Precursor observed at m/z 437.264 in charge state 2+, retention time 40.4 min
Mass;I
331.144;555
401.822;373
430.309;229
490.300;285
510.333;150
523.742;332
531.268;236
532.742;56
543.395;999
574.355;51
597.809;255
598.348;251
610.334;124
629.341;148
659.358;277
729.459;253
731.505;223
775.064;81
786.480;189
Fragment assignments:
mz,ion
543.395,y5
331.144,b3
729.459,y6
430.309,y4
786.480,y7
610.334,b6-H2O
Hits: {"SGWLALVK": 0.99}
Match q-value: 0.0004
Organism: Chlamydomonas reinhardtii
Precursor neutral mass: 872.513 Da

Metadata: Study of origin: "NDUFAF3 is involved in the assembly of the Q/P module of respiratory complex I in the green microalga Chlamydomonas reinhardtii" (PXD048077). Sample source (organism): Chlamydomonas reinhardtii. Sample details: material: purified mitochondria; extract: immunoprecipitation eluate. Protein cleavage by trypsin. Instrument of acquisition: Q Exactive.